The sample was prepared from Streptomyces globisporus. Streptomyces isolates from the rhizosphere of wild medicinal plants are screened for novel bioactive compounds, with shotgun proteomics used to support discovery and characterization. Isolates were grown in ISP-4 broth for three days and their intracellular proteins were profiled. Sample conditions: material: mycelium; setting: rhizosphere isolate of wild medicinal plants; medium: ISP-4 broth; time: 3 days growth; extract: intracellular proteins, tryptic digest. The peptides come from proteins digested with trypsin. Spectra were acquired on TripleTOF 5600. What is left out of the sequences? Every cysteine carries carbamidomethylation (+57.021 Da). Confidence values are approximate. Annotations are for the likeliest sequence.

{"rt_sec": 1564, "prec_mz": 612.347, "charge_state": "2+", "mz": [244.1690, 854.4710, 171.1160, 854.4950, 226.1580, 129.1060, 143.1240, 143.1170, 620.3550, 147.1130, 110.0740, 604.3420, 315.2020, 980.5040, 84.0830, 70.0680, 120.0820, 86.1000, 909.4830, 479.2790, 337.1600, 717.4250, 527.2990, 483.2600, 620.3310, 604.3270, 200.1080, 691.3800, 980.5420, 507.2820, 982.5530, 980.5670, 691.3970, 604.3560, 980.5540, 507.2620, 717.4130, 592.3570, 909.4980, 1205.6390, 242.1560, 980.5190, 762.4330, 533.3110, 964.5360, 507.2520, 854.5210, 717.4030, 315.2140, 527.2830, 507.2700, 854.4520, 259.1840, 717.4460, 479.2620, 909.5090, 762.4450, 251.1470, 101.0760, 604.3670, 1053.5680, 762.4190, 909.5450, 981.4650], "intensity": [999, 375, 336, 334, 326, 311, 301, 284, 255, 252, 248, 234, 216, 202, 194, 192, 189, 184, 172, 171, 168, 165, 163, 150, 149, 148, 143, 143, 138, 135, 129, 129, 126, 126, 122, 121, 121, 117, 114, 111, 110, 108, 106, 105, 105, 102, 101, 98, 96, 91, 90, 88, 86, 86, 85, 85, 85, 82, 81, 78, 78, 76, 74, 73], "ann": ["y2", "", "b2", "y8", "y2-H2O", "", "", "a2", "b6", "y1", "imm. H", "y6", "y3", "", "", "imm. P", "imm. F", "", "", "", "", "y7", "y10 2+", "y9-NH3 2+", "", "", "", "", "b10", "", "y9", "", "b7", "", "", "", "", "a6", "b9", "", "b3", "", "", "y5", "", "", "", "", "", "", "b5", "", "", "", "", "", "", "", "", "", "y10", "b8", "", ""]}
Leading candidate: GIAQHIAAFAPK - 0.99
Mods: none; Elemental formula: C57H90N16O14; Share of listed intensity explained: 51%; Bonds covered: 10 of 11; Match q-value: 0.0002; Protein's organism: Streptomyces globisporus; Precursor neutral mass: 1222.679 Da; Order taken from the database: G1-I2